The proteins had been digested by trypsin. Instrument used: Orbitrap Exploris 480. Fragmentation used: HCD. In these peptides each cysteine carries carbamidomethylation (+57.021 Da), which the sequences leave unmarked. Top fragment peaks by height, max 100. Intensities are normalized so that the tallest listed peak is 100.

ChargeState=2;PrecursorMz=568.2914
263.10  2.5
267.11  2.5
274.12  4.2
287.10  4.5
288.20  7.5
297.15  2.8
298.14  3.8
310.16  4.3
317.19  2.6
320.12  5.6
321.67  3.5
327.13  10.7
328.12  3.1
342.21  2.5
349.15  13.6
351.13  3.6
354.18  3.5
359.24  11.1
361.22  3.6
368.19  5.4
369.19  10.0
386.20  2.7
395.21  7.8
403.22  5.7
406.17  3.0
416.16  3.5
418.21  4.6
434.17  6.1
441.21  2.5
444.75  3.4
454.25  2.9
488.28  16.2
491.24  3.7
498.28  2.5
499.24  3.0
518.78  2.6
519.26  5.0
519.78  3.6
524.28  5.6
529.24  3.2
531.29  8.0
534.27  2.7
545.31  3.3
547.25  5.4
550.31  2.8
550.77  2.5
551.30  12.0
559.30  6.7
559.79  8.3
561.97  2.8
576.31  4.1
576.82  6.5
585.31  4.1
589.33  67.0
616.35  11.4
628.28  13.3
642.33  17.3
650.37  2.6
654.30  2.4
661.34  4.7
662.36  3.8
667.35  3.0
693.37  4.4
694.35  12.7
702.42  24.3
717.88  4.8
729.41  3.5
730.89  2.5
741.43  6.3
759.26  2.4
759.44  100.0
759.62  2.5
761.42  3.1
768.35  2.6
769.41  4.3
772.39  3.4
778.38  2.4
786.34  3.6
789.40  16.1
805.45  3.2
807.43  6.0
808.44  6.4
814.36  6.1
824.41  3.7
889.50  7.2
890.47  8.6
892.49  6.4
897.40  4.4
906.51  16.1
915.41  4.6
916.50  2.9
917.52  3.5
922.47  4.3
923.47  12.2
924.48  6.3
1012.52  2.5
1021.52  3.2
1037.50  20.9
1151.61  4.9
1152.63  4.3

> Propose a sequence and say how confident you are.
GGDFGLTEALR, secure, 99%

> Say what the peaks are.
| m/z | ion |
|---|---|
| 288.20 | y2 |
| 359.24 | y3 |
| 488.28 | y4 |
| 589.33 | y5 |
| 702.42 | y6 |
| 759.44 | y7 |
| 906.51 | y8 |
| 434.17 | b5 |
| 547.25 | b6 |
| 741.43 | y7-H2O |
| 444.75 | y8-H2O^2 |
| 416.16 | b5-H2O |
| 529.24 | b6-H2O |
| 406.17 | a5 |
| 320.12 | int GDF |

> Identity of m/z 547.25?
The ion b6 accounts for m/z 547.25: the first 6 residues (GGDFGL), charge 1+.

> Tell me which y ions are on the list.
y2, y3, y4, y5, y6, y7 and y8.